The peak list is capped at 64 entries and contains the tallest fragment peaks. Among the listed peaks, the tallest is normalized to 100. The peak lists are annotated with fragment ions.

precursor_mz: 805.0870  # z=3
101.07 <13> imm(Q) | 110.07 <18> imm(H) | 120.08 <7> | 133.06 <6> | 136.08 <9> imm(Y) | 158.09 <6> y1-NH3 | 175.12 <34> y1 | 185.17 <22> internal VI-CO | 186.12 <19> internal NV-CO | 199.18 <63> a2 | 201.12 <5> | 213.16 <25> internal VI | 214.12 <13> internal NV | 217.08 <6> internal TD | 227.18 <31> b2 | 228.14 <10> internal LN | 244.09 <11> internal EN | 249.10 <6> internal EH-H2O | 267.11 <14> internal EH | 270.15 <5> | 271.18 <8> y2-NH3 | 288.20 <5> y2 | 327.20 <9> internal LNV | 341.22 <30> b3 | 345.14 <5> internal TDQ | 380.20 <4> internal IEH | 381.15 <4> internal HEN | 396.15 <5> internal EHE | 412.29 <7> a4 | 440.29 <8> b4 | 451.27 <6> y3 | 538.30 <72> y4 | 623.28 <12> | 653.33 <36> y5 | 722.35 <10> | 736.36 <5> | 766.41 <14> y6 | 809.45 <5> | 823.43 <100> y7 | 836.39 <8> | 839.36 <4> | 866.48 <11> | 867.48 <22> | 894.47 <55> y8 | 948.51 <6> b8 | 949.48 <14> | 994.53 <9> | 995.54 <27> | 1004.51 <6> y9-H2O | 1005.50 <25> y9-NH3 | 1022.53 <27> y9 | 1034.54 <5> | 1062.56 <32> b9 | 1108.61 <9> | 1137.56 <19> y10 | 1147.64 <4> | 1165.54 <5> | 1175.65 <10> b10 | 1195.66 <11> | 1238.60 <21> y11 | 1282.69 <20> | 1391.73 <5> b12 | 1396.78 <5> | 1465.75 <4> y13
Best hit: LLNVIEHENITDQAGLDSYIR (almost certain, 99%)
Modifications: none | Formula: C105H169N29O36 | Error: +4.4 ppm | Intensity explained: 80% | Cleavages seen: 16 of 20 | Protein match: Band 7 domain-containing protein (FUT82_07710, A0A0B7H018) | Location: 121-141 | Order not fixed by the main ion series: I5-E8

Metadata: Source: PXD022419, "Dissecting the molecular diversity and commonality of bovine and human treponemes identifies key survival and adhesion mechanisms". The sample: material: cell pellet. The sample was digested using trypsin. The peptides were measured on Q Exactive.